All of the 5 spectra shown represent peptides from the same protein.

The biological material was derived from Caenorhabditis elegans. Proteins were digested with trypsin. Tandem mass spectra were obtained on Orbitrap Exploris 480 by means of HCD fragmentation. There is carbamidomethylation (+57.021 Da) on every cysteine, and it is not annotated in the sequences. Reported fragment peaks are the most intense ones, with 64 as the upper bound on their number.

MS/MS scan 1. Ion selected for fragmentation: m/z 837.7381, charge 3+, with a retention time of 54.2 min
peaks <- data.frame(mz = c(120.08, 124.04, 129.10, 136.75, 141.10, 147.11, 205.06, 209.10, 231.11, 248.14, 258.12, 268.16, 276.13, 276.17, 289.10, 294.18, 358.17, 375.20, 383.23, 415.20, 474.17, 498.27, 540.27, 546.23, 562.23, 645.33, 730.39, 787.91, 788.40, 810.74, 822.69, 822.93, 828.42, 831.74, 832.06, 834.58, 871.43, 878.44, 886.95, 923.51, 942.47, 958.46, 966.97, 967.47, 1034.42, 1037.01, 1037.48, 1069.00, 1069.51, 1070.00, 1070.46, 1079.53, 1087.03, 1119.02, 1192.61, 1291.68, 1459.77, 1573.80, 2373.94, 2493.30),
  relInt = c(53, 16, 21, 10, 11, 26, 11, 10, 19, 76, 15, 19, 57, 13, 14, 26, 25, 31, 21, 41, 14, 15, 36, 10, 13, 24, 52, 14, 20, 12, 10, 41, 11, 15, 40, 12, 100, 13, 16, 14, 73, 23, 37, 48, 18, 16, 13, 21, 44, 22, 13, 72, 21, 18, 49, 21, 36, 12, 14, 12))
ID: QFVGM(ox)CQANPAVLHAPEFGFFK
Certainty: firm, 99%
Assigned peaks: 147.11 -> y1 +K, 294.18 -> y2 +F, 498.27 -> y4 +GF, 645.33 -> y5 +F, 871.43 -> y7 +PE, 942.47 -> y8 +A, 1079.53 -> y9 +H, 540.27 -> y9 2+, 1192.61 -> y10 +L, 1291.68 -> y11 +V, 1459.77 -> y13 +PA, 730.39 -> y13 2+, 1573.80 -> y14 +N, 822.93 -> y15 2+ +A, 886.95 -> y16 2+ +Q, 966.97 -> y17 2+ +C, 1069.00 -> y19 2+ +GM(ox), 276.13 -> b2 +QF, 375.20 -> b3 +V, 129.10 -> y1-H2O, 276.17 -> y2-H2O, 878.44 -> y16-NH3 2+, 958.46 -> y17-NH3 2+, 258.12 -> b2-H2O, 358.17 -> b3-NH3, 415.20 -> b4-NH3, 562.23 -> b5-NH3, 1034.42 -> b9-H2O, 248.14 -> a2, 831.74 -> precursor-H2O 3+, 832.06 -> precursor-NH3 3+, 205.06 -> internal-GM(ox), 209.10 -> internal-HA, 268.16 -> internal-PAV, 289.10 -> internal-CQ, 474.17 -> internal-CQAN, 120.08 -> immonium F, 967.47 -> y17 2+ M+1, 1069.51 -> y19 2+ M+1

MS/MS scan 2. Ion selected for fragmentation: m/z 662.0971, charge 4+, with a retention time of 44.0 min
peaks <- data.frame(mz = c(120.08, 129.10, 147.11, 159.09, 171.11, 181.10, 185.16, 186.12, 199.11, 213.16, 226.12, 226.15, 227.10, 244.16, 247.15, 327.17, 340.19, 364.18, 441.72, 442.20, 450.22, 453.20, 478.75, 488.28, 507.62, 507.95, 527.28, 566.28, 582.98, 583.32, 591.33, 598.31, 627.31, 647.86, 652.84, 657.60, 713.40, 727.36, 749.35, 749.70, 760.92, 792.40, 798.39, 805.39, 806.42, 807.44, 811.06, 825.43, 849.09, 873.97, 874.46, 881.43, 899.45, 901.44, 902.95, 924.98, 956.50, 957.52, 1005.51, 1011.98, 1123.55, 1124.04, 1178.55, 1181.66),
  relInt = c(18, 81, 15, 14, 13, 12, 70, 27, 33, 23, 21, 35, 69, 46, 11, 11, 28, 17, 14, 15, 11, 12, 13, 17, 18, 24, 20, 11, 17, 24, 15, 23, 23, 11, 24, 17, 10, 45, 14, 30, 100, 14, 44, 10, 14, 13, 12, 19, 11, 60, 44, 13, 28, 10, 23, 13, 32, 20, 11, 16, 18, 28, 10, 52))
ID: KETPAAEATPEPEIPKPEEIPFPK
Certainty: firm, 99%
Assigned peaks: 147.11 -> y1 +K, 244.16 -> y2 +P, 488.28 -> y4 +PF, 956.50 -> y8, 478.75 -> y8 2+, 1181.66 -> y10 +PK, 591.33 -> y10 2+, 760.92 -> y13 2+ +PEI, 507.62 -> y13 3+, 825.43 -> y14 2+ +E, 873.97 -> y15 2+ +P, 582.98 -> y15 3+, 527.28 -> b5, 598.31 -> b6 +A, 727.36 -> b7 +E, 364.18 -> b7 2+, 798.39 -> b8 +A, 899.45 -> b9 +T, 450.22 -> b9 2+, 129.10 -> y1-H2O, 226.15 -> y2-H2O, 713.40 -> y6-NH3, 881.43 -> b9-H2O, 441.72 -> b9-NH3 2+, 657.60 -> precursor-H2O 4+, 171.11 -> internal-TP-CO, 181.10 -> internal-TP-H2O, 199.11 -> internal-TP, 227.10 -> internal-PE, 340.19 -> internal-PEI, 566.28 -> internal-PEPEI, 120.08 -> immonium F, 507.95 -> y13 3+ M+1, 583.32 -> y15 3+ M+1

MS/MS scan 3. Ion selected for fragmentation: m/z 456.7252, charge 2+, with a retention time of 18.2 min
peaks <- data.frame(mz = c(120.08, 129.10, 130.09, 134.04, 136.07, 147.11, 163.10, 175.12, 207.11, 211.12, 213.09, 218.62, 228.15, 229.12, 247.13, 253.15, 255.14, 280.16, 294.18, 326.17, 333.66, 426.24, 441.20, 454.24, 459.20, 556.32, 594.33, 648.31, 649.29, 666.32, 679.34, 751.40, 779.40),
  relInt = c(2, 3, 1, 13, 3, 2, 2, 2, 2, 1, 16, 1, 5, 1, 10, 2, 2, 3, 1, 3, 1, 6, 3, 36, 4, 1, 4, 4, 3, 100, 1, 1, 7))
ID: RAPEPDLD
Certainty: firm, 99%
Assigned peaks: 134.04 -> y1 +D, 247.13 -> y2 +L, 459.20 -> y4 +PD, 228.15 -> b2 +RA, 454.24 -> b4 +PE, 666.32 -> b6 +PD, 333.66 -> b6 2+, 779.40 -> b7 +L, 229.12 -> y2-H2O, 441.20 -> y4-H2O, 211.12 -> b2-NH3, 218.62 -> b4-H2O 2+, 648.31 -> b6-H2O, 649.29 -> b6-NH3, 426.24 -> a4, 213.09 -> internal-PD, 326.17 -> internal-PDL

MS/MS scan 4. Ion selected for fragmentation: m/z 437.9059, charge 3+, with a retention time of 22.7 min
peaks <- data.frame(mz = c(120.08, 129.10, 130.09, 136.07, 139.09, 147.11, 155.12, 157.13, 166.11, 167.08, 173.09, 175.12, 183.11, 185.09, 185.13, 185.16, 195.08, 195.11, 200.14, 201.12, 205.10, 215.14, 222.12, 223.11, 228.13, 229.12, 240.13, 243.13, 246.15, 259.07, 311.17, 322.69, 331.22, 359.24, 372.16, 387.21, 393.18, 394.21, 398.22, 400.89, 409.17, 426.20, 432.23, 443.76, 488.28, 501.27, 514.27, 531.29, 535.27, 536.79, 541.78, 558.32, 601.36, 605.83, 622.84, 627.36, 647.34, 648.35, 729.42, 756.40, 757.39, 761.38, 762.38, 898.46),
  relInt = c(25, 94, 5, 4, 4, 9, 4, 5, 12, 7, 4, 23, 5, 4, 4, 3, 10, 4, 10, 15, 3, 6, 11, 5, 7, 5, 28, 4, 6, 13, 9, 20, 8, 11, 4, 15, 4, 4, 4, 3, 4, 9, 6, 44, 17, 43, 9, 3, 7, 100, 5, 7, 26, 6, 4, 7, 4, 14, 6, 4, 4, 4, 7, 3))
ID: (pyro)-QKADIELAERR
Certainty: firm, 99%
Assigned peaks: 175.12 -> y1 +R, 331.22 -> y2 +R, 166.11 -> y2 2+, 531.29 -> y4 +AE, 322.69 -> y5 2+ +L, 387.21 -> y6 2+ +E, 443.76 -> y7 2+ +I, 501.27 -> y8 2+ +D, 536.79 -> y9 2+ +A, 400.89 -> y10 3+ +K, 240.13 -> b2 +(pyro)-QK, 311.17 -> b3 +A, 426.20 -> b4 +D, 514.27 -> y4-NH3, 627.36 -> y5-NH3, 756.40 -> y6-NH3, 222.12 -> b2-H2O, 223.11 -> b2-NH3, 409.17 -> b4-NH3, 432.23 -> precursor-NH3 3+, 157.13 -> internal-LA-CO, 185.13 -> internal-LA, 200.14 -> internal-KA, 201.12 -> internal-DI-CO, 215.14 -> internal-IE-CO, 229.12 -> internal-DI, 243.13 -> internal-IE

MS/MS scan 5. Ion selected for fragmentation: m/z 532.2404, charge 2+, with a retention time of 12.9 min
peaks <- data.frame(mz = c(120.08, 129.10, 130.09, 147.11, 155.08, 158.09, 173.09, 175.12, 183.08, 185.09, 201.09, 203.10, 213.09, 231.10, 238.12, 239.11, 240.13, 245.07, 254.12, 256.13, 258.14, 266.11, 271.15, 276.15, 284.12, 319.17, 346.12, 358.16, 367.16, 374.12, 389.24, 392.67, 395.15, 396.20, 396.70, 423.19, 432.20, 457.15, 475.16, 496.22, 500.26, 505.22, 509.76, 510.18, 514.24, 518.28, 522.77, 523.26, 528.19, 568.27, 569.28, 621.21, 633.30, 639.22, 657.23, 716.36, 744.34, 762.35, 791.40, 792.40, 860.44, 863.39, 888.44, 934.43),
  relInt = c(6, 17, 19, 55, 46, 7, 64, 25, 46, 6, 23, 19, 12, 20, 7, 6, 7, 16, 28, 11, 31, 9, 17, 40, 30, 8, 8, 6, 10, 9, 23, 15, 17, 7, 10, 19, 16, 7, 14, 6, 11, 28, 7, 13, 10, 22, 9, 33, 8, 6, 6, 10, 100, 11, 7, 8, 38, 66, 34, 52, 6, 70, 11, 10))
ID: EATEDEIEK
Certainty: good, 90%
Assigned peaks: 147.11 -> y1 +K, 276.15 -> y2 +E, 389.24 -> y3 +I, 518.28 -> y4 +E, 633.30 -> y5 +D, 762.35 -> y6 +E, 863.39 -> y7 +T, 432.20 -> y7 2+, 934.43 -> y8 +A, 201.09 -> b2 +EA, 129.10 -> y1-H2O, 130.09 -> y1-NH3, 258.14 -> y2-H2O, 500.26 -> y4-H2O, 744.34 -> y6-H2O, 423.19 -> y7-H2O 2+, 183.08 -> b2-H2O, 284.12 -> b3-H2O, 528.19 -> b5-H2O, 657.23 -> b6-H2O, 173.09 -> a2, 203.10 -> internal-TE-CO, 213.09 -> internal-TE-H2O, 231.10 -> internal-TE, 245.07 -> internal-ED, 346.12 -> internal-TED, 358.16 -> internal-DEI, 475.16 -> internal-TEDE

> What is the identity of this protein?
STI1 domain-containing protein (hip-1, G5EE04).

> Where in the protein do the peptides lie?
QFVGMCQANPAVLHAPEFGFFK (9-30), KETPAAEATPEPEIPKPEEIPFPK (60-83), EATEDEIEK (106-114), QKADIELAERR (242-252), RAPEPDLD (415-422).

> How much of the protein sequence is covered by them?
Out of 422 residues, 74; that is 18%.